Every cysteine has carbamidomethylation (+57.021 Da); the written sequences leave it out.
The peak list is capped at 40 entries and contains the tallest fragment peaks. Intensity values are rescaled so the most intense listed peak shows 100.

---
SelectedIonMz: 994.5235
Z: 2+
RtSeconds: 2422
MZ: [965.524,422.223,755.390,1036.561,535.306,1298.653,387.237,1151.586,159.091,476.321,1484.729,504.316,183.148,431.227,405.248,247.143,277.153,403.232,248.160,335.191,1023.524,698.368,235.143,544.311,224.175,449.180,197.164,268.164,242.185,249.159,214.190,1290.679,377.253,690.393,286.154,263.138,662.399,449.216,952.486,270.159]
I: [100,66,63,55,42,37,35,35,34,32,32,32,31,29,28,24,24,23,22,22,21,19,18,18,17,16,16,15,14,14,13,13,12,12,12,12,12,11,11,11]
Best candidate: KLYVWFDAPIGYISSTK
Probability correct: 0.99
Molecular formula: C97H142N20O25 | Monoisotopic mass: 1987.0455 Da | Precursor error: -6.6 ppm | Share of listed intensity explained: 90% | Cleavages seen: 13 of 16 | Protein: Methionine--tRNA ligase (metG, A5FLM7) | Residues: 255-271 | Residues whose order the peaks leave open: K1-L2, P9-I10, T16-K17
Fragment annotation: y9 965.524, y4 422.223, y7 755.390, y10 1036.561, y5 535.306, y12 1298.653, b3-H2O 387.237, y11 1151.586, Imm-W 159.091, a4 476.321, y13 1484.729, b4 504.316, internal-PIGY 431.227, b3 405.248, internal-LY 277.153, y2 248.160, y3 335.191, b8 1023.524, y6 698.368, internal-YV-CO 235.143, internal-PIGYI 544.311, b2-H2O 224.175, internal-WFD 449.180, internal-PIG 268.164, b2 242.185, internal-LY-CO 249.159, a2 214.190, b11 1290.679, a3 377.253, b5 690.393, internal-VW 286.154, internal-YV 263.138, a5 662.399, internal-YVW 449.216, b7 952.486

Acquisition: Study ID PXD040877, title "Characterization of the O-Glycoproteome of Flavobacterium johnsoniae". The origin of the sample is Flavobacterium johnsoniae UW101. Conditions of this sample: strain: UW101; material: soluble fraction; extract: SDS-PAGE gel bands, trypsin digest. Proteins were proteolysed with trypsin. Measurements were performed with Orbitrap Fusion Lumos as the instrument.